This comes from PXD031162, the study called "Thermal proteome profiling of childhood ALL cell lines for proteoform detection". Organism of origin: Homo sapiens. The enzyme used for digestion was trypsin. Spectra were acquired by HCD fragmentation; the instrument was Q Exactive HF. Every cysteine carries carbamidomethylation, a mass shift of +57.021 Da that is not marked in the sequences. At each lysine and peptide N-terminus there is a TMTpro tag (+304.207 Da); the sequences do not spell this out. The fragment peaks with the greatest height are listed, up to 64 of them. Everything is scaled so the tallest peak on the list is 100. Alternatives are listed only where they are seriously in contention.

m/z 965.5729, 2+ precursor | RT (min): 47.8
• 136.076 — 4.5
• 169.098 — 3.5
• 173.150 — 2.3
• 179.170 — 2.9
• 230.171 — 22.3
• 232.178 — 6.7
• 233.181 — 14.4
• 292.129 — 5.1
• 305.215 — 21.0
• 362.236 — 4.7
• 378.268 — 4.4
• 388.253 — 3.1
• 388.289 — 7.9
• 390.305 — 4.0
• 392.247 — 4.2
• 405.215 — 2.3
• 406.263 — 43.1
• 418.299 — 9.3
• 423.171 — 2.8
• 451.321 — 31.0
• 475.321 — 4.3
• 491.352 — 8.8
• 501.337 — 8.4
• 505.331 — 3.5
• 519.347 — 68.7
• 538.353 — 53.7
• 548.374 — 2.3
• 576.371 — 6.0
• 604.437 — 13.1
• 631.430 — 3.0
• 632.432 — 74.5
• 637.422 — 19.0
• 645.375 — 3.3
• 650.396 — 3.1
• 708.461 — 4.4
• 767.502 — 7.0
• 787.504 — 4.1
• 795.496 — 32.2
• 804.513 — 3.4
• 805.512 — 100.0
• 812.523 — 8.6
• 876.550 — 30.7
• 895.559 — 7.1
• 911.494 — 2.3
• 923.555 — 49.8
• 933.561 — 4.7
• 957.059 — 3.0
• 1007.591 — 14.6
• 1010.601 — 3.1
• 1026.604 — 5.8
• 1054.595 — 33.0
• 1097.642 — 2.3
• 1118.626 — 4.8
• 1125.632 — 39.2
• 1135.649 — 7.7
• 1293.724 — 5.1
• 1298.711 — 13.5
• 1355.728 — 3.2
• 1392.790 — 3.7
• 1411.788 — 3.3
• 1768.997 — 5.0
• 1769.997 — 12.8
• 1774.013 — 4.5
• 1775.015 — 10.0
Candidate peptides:
#1 TLIYQMAPAVSK - near certain, 99%
Mods: only the fixed ones | Elemental formula: C76[13C]14H150N16[15N]4O23S | Monoisotopic mass: 1929.1255 Da | Error: +3.0 ppm | Share of listed intensity explained: 82% | Backbone bonds with an ion: 11 of 11 | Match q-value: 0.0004 | From protein: Adenomatous polyposis coli protein (APC, P25054) | Position in protein: 2642-2653 | Species: Homo sapiens | Neutral mass: 1929.131 Da
Peak identities:
mz,ion
451.32,y1 +K
538.35,y2 +S
637.42,y3 +V
708.46,y4 +A
805.51,y5 +P
876.55,y6 +A
1007.59,y7 +M
1135.65,y8 +Q
1298.71,y9 +Y
1411.79,y10 +I
406.26,b1 +T
519.35,b2 +L
632.43,b3 +I
795.50,b4 +Y
923.56,b5 +Q
1054.60,b6 +M
1125.63,b7 +A
1293.72,b9 +PA
1392.79,b10 +V
787.50,y5-H2O
1118.63,y8-NH3
501.34,b2-H2O
378.27,a1
491.35,a2
604.44,a3
767.50,a4
895.56,a5
1026.60,a6
1097.64,a7
957.06,precursor-NH3²⁺
169.10,AP internal
292.13,YQ internal
405.22,IYQ internal
423.17,YQM internal
136.08,imm. Y
305.22,cleaved tag